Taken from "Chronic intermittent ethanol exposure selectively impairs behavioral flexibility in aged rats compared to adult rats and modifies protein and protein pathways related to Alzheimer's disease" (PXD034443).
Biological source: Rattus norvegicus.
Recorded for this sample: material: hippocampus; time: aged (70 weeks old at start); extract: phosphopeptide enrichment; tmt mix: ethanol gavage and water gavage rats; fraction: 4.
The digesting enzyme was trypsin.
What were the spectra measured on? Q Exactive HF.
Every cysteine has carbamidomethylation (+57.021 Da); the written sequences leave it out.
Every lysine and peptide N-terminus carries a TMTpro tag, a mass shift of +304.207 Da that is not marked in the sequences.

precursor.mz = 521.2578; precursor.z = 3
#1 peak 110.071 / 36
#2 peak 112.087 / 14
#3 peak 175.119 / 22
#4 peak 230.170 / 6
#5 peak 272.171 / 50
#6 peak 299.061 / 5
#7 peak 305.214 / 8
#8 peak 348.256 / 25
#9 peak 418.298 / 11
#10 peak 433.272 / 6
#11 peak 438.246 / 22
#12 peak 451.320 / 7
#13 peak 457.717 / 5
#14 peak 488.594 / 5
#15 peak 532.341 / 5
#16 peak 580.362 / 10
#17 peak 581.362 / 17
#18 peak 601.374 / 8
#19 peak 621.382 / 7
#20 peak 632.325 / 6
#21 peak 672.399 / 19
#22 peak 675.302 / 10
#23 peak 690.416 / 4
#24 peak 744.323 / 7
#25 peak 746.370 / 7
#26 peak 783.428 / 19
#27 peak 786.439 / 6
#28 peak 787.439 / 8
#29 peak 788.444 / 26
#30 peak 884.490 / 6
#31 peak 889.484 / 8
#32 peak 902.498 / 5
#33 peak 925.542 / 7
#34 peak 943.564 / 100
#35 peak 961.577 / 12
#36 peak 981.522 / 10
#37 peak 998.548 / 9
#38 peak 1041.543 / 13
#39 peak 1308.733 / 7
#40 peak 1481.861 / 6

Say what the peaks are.
272.171	y2
110.071	immonium H
438.246	y4-H3PO4
175.119	y1
581.362	b2
112.087	immonium R-NH3
418.298	b1
305.214	cleaved tag
889.484	b5
746.370	y7-H3PO4
632.325	y6-H3PO4
488.594	prec-H3PO4(3+)

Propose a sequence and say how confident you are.
LYHNGHPS[+79.9663]PR 99%

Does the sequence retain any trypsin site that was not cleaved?
There are none.

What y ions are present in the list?
y1 and y2.

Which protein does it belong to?
Transmembrane protein 240 (Tmem240, D3ZYD8), residues 319 to 328.

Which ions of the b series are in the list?
b1, b2 and b5.